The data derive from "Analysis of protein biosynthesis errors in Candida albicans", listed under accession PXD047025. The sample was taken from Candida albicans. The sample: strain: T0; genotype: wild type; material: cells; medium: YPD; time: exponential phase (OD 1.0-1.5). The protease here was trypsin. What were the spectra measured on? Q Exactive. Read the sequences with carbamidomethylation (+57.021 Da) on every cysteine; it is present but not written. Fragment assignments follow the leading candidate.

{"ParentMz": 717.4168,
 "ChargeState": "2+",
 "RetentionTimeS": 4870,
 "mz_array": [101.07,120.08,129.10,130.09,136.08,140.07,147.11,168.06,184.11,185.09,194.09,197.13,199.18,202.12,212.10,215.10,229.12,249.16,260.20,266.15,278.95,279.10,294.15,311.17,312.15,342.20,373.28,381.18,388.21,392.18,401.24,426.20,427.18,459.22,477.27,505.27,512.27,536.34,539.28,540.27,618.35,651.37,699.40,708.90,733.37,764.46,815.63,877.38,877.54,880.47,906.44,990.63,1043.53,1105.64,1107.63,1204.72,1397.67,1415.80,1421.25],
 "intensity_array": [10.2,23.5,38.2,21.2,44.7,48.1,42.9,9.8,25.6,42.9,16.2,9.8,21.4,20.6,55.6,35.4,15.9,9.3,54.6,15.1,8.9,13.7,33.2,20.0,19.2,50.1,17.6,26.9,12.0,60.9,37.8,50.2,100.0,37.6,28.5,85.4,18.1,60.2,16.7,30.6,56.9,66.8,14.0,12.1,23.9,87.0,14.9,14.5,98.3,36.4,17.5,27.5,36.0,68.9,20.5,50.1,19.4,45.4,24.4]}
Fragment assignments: 147.11 = y1; 260.20 = y2; 373.28 = y3; 536.34 = y4; 651.37 = y5; 764.46 = y6; 877.54 = y7; 990.63 = y8; 1105.64 = y9; 1204.72 = y10; 129.10 = y1-H2O; 130.09 = y1-NH3; 212.10 = b2-H2O; 311.17 = b3-H2O; 312.15 = b3-NH3; 426.20 = b4-H2O; 427.18 = b4-NH3; 539.28 = b5-H2O; 540.27 = b5-NH3; 880.47 = b8-H2O; 1043.53 = b9-H2O; 101.07 = a1; 202.12 = a2; 708.90 = precursor-NH3++; 215.10 = internal VD; 229.12 = internal DI; 279.10 = internal DY; 342.20 = internal DIL; 392.18 = internal IDY; 505.27 = internal LIDY; 136.08 = imm Y
Match: QTVDILIDYIIK
Confidence: near certain, 99%
Theoretical neutral mass: 1432.8177 Da | Intensity explained: 67% | Cleavages seen: 10 of 11 | Observed mass: 1432.819 Da